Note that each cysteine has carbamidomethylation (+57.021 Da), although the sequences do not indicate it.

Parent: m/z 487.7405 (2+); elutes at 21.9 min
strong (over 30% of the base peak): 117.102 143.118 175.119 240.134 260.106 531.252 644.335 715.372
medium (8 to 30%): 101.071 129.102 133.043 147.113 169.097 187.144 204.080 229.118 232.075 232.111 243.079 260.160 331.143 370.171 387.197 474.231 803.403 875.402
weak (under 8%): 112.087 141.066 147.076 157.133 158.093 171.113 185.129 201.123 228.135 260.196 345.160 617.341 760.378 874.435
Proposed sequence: VCALGSPDR (prob. 0.99)
Mods: only the fixed ones
Intensity explained: 64%
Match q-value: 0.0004
Neutral mass: 973.466 Da
Residues the ladder does not order: P7-D8
Fragment assignments: 175.119 (y1+), 387.197 (y3+), 474.231 (y4+), 531.252 (y5+), 644.335 (y6+), 715.372 (y7+), 875.402 (y8+), 260.106 (b2+), 331.143 (b3+), 158.093 (y1-NH3+), 370.171 (y3-NH3+), 232.111 (a2+), 143.118 (int(LG-CO)), 157.133 (int(AL-CO)), 171.113 (int(LG)), 185.129 (int(AL)), 204.080 (int(CA-CO)), 232.075 (int(CA)), 345.160 (int(CAL)), 112.087 (R-NH3 immonium), 133.043 (C(cam) immonium)

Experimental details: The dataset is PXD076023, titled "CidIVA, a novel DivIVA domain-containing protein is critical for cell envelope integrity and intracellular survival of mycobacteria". Experimental condition: organism: Mycobacterium smegmatis; material: cell lysate immunoprecipitate; treatment: anti-FLAG pull-down; time: 12 h growth. Proteolysis: trypsin. Setup: orbitrap, HCD.